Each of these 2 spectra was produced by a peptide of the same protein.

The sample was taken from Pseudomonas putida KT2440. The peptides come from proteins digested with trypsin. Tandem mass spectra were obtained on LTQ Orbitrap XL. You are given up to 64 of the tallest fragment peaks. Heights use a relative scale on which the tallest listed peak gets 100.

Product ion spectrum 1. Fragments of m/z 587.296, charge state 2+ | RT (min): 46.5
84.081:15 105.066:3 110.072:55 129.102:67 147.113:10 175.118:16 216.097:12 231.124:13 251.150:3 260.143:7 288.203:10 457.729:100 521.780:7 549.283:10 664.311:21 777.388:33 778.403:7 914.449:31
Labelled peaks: 175.118 y1 +R | 288.203 y2 +L | 549.283 y4 +C[+57.0215]T | 664.311 y5 +D | 777.388 y6 +L | 914.449 y7 +H | 457.729 y7^2+ | 521.780 y8^2+ +K | 260.143 b2 +MK | 251.150 int(HL) | 84.081 imm K-17 | 110.072 imm H
Proposed peptides: {"MKHLDC[+57.0215]TLR": 0.99}

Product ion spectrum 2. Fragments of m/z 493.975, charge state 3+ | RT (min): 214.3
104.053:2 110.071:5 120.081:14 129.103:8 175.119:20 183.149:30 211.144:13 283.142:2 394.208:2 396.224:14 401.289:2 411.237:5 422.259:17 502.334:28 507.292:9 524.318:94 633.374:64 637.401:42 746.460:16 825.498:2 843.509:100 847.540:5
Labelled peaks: 175.119 y1 +R | 401.289 y3 +LL | 502.334 y4 +T | 633.374 y5 +M | 746.460 y6 +L | 843.509 y7 +P | 422.259 y7^2+ | 411.237 b4 | 524.318 b5 +L | 637.401 b6 +I | 847.540 b8 +PL | 825.498 y7-18 | 394.208 b4-17 | 507.292 b5-17 | 183.149 int(IP-28) | 211.144 int(IP) | 283.142 int(PAN) | 396.224 int(PANL) | 104.053 imm M
Proposed peptides: {"KPANLIPLMTLLR": 0.99}

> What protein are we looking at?
Aldolase/synthase (PP_1791, Q88LY5).

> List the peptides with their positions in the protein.
MKHLDCTLR (1-9), KPANLIPLMTLLR (249-261).

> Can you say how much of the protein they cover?
Coverage = 22/534 residues = 4%.